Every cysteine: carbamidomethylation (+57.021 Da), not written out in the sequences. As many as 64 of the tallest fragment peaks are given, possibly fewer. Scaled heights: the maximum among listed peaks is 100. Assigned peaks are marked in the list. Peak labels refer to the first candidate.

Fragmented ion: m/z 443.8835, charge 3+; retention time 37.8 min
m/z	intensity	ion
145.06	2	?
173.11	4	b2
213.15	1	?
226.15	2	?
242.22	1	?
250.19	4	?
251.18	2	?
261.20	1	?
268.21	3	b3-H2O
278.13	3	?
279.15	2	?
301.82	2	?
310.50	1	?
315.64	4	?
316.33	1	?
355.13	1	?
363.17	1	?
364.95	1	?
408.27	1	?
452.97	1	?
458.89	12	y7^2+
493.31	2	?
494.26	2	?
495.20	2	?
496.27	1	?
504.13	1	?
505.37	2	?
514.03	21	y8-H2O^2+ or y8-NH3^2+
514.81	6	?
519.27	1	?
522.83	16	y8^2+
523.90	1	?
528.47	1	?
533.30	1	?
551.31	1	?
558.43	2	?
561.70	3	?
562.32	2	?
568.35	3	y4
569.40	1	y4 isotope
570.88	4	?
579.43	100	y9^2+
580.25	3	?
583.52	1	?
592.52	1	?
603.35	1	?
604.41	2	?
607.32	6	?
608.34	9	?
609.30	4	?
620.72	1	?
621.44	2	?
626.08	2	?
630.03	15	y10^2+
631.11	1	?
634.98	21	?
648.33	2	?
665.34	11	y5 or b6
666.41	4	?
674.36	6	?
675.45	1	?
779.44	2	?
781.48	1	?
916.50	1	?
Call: ATLQHNPCFNK
Confidence in the match: 0.99
Chemical formula: C57H88N18O17S; Theoretical neutral mass: 1328.6296 Da; Precursor mass error: -0.7 ppm; Bond coverage: 5 of 10; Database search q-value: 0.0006; Protein: MotA/TolQ/ExbB proton channel domain-containing protein (B9G79_12880, A0A1Z3NDG7); Order not shown by the fragments: H5-P7, C8-K11

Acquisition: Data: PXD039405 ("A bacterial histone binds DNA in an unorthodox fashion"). Sample details: organism: Bdellovibrio bacteriovorus; material: cells; extract: sucrose gradient top fraction (soluble cytosolic proteins); method: LTQ Orbitrap Velos, CID, 120 min stepped gradient. The proteins had been digested by trypsin. Method used for fragmentation: CID. Fragment m/z values are accurate only to about 0.5.